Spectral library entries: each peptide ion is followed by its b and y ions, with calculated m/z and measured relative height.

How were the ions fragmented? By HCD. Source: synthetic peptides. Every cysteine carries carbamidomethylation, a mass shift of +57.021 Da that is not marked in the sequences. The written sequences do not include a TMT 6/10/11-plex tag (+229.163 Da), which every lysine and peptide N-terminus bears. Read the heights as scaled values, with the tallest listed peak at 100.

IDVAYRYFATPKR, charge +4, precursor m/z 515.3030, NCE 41
175.12,"44.0" (y1)
315.22,"10.0" (y3²⁺)
343.25,"14.0" (b1)
365.74,"4.0" (y4²⁺)
401.26,"8.0" (y5²⁺)
458.28,"100.0" (b2)
474.28,"18.0" (b6²⁺)
474.80,"26.0" (y6²⁺)
477.61,"2.0" (y9³⁺)
501.29,"2.0" (y10³⁺)
534.31,"80.0" (y11³⁺)
555.81,"12.0" (b7²⁺)
556.33,"46.0" (y7²⁺)
557.35,"41.0" (b3)
572.65,"7.0" (y12³⁺)
628.39,"38.0" (b4)
628.70,"24.0" (b12³⁺)
629.35,"34.0" (b8²⁺)
664.86,"19.0" (b9²⁺)
715.39,"6.0" (b10²⁺)
715.91,"6.0" (y9²⁺)
751.43,"3.0" (y10²⁺)
791.45,"7.0" (b5)
800.96,"2.0" (y11²⁺)
858.48,"6.0" (y12²⁺)

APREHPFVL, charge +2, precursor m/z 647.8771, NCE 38
231.17,"6.8" (y2)
301.21,"20.3" (b1)
342.21,"8.5" (b4²⁺)
410.73,"32.2" (b5²⁺)
459.26,"28.8" (b6²⁺)
475.29,"10.2" (y4)
497.78,"1.7" (y8²⁺)
532.80,"100.0" (b7²⁺)
554.36,"3.4" (b3)
582.33,"35.6" (b8²⁺)
612.35,"1.7" (y5)
683.40,"8.5" (b4)
820.46,"22.0" (b5)
994.55,"15.3" (y8)

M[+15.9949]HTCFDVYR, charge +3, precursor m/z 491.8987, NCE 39
175.12,"62.0" (y1)
257.64,"26.0" (b2²⁺)
308.16,"11.0" (b3²⁺)
338.18,"30.0" (y2)
377.21,"28.0" (b1)
388.18,"5.0" (b4²⁺)
430.19,"2.0" (y6²⁺)
437.25,"100.0" (y3)
514.26,"20.0" (b2)
519.22,"8.0" (b6²⁺)
552.28,"71.0" (y4)
615.31,"4.0" (b3)
699.35,"70.0" (y5)
859.38,"39.0" (y6)
960.42,"10.0" (y7)

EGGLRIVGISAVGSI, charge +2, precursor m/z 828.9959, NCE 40
132.10,"22.0" (y1)
219.13,"32.0" (y2)
276.16,"8.0" (y3)
359.21,"18.0" (b1)
375.22,"3.0" (y4)
416.23,"4.0" (b2)
473.26,"7.0" (b3)
477.80,"4.0" (b7²⁺)
506.31,"15.0" (b8²⁺)
562.85,"15.0" (b9²⁺)
586.34,"6.0" (b4)
592.87,"12.0" (y12²⁺)
606.37,"100.0" (b10²⁺)
641.89,"94.0" (b11²⁺)
691.42,"37.0" (b12²⁺)
719.93,"41.0" (b13²⁺)
742.44,"8.0" (b5)
763.45,"15.0" (b14²⁺)
954.59,"4.0" (b7)
1011.61,"9.0" (b8)
1211.73,"8.0" (b10)
1282.77,"13.0" (b11)
1298.78,"10.0" (y14)

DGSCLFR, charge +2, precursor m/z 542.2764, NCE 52
175.12,"100.0" (y1)
322.19,"28.0" (y2)
345.20,"40.0" (b1)
402.22,"26.0" (b2)
435.27,"6.0" (y3)
489.25,"57.0" (b3)
595.30,"2.0" (y4)
649.28,"24.0" (b4)
739.36,"17.0" (y6)
762.37,"1.0" (b5)

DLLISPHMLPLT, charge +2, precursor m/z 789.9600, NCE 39
233.15,"5.0" (y2)
330.20,"12.0" (y3)
345.20,"10.0" (b1)
458.28,"19.0" (b2)
503.30,"100.0" (b7²⁺)
568.82,"11.0" (b8²⁺)
571.37,"53.0" (b3)
625.36,"6.0" (b9²⁺)
684.45,"42.0" (b4)
771.48,"79.0" (b5)
868.53,"7.0" (b6)
1005.59,"15.0" (b7)